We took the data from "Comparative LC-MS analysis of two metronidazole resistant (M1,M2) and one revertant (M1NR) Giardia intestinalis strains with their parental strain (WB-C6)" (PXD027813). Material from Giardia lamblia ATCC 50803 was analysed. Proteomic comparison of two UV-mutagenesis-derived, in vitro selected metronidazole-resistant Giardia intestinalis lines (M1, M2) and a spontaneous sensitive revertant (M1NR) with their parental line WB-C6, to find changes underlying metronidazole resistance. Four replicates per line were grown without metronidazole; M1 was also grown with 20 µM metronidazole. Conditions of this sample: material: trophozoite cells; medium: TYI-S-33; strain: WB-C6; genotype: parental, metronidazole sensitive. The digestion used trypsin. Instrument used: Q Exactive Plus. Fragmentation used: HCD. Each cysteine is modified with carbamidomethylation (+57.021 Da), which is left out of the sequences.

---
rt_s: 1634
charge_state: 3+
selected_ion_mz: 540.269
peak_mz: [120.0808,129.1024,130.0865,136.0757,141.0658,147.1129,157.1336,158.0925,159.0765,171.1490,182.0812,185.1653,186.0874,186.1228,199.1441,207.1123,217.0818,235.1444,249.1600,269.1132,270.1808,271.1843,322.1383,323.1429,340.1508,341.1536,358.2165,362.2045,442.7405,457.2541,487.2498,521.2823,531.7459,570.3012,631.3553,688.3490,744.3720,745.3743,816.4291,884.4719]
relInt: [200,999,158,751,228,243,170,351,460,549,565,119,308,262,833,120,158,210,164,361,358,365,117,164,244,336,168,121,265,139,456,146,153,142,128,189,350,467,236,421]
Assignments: 147.1129 (y1), 362.2045 (y3), 570.3012 (y5), 129.1024 (y1-18), 130.0865 (y1-17)
Putative IDs: {"GAAHDLNQELAHTNK": 0.60, "anything else": 0.40}
Observed mass: 1617.785 Da